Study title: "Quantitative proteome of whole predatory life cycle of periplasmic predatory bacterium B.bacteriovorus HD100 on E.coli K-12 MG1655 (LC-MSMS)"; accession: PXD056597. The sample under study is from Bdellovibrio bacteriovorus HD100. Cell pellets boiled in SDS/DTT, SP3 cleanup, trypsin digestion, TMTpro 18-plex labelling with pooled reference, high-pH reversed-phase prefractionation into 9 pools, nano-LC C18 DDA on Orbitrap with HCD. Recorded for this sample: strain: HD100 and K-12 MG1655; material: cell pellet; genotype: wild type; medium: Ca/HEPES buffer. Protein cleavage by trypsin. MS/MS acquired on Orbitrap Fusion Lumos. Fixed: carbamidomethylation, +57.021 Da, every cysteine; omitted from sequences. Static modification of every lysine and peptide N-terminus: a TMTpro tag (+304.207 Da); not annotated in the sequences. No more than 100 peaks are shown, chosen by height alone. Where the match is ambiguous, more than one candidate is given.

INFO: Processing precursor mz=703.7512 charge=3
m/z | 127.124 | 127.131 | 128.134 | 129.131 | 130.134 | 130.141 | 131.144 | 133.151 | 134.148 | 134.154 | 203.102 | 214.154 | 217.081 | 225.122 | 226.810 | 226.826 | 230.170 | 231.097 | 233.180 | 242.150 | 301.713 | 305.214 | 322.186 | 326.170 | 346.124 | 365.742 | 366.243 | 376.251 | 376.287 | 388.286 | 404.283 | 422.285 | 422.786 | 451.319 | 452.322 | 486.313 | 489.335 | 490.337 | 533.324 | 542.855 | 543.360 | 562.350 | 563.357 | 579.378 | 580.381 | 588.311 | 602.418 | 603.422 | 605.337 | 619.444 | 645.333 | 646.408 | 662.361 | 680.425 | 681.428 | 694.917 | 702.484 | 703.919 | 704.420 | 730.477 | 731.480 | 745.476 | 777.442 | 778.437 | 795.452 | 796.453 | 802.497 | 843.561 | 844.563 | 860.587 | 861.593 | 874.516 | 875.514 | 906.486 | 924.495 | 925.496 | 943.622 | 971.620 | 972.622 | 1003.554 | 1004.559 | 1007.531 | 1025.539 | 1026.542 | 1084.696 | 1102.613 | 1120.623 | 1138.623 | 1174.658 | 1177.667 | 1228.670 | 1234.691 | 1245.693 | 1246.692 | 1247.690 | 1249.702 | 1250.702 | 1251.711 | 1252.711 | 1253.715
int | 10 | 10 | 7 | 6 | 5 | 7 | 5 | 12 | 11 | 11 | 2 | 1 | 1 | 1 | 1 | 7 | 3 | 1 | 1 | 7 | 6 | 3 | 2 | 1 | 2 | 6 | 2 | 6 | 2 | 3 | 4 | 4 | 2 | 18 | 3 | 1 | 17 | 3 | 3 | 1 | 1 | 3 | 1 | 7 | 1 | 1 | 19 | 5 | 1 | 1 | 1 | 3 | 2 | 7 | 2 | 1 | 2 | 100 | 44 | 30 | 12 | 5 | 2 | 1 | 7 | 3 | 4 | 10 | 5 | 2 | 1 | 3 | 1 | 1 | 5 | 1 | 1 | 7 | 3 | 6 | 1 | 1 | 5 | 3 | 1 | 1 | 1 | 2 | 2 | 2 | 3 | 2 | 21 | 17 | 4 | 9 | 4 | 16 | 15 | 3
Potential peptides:
- ALLQLQITEDTQK - 0.99
Modifications: only the fixed ones
Precursor error: -1.0 ppm
Bonds covered: 12 of 12
Protein match: Uncharacterized protein (Bd1260, Q6MNJ3)
Residues: 128-140
Protein's organism: Bdellovibrio bacteriovorus
Observed mass: 2108.232 Da
Order not fixed by the main ion series: none
Marked peaks: 730.48 -> b4 | 602.42 -> b3 | 451.32 -> y1 | 489.34 -> b2 | 731.48 -> b4 isotope | 133.15 -> tag reporter | 134.15 -> tag reporter | 134.15 -> tag reporter | 127.12 -> tag reporter | 843.56 -> b5 | 127.13 -> tag reporter | 971.62 -> b6 | 680.43 -> y3 | 795.45 -> y4 | 130.14 -> tag reporter | 579.38 -> y2 | 242.15 -> int. LQ | 128.13 -> tag reporter | 129.13 -> tag reporter | 376.25 -> b1 | 131.14 -> tag reporter | 130.13 -> tag reporter | 844.56 -> b5 isotope | 1025.54 -> y6 | 924.50 -> y5 | 603.42 -> b3 isotope | 305.21 -> tag ion | 972.62 -> b6 isotope | 562.35 -> y2-NH3 | 490.34 -> b2 isotope | 452.32 -> y1 isotope | 796.45 -> y4 isotope | 1026.54 -> y6 isotope | 702.48 -> a4 | 681.43 -> y3 isotope | 346.12 -> int. TED | 777.44 -> y4-H2O | 203.10 -> int. TE-CO | 1138.62 -> y7 | 906.49 -> y5-H2O | 1007.53 -> y6-H2O | 231.10 -> int. TE | 925.50 -> y5 isotope | 580.38 -> y2 isotope | 943.62 -> a6 | 1084.70 -> b7 | 214.15 -> int. LQ-CO | 217.08 -> int. DT | 563.36 -> y2-NH3 isotope | 1120.62 -> y7-H2O